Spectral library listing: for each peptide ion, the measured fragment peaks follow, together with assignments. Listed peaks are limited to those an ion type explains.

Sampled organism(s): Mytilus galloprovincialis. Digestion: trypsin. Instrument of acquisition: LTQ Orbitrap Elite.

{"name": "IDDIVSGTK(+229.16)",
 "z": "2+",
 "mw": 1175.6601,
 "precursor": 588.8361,
 "peak_list": [[185.164,5,"int(IV-28)"],[187.107,3,"int(VS)"],[201.123,45,"a2"],[203.065,4,"int(DD-28)"],[213.159,3,"int(IV)"],[229.118,35,"b2"],[230.170,49,"cleaved tag"],[231.061,10,"int(DD)"],[316.150,6,"a3"],[326.134,3,"b3-18"],[344.144,100,"b3"],[359.250,2,"y1-17"],[376.275,30,"y1"],[429.233,10,"a4"],[443.212,2,"int(DDIV)"],[457.228,2,"b4"],[459.310,1,"y2-18"],[477.322,12,"y2"],[534.343,33,"y3"],[603.365,8,"y4-18"],[621.376,96,"y4"],[702.434,3,"y5-18"],[720.444,43,"y5"],[833.528,2,"y6"],[1063.581,3,"y8"]]}
Probability correct: 99%

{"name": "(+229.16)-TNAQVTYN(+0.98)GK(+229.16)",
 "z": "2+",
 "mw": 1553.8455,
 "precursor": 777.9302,
 "peak_list": [[230.170,100,"cleaved tag"],[303.223,11,"a1"],[314.145,3,"int(NAQ)"],[331.218,21,"b1"],[376.276,12,"y1"],[417.265,7,"a2"],[427.248,4,"b2-18"],[433.296,91,"y2"],[488.303,26,"a3"],[516.297,29,"b3"],[531.298,5,"y3-17"],[548.324,42,"y3"],[616.362,24,"a4"],[644.355,69,"b4"],[711.390,17,"y4"],[715.430,12,"a5"],[726.401,5,"b5-17"],[743.423,24,"b5"],[812.433,19,"y5"],[826.458,8,"b6-18"],[827.442,4,"b6-17"],[844.467,13,"b6"],[911.494,6,"y6"],[1007.529,5,"b7"],[1122.559,10,"b8"],[1554.845,8,"prec"]]}
Probability correct: 99%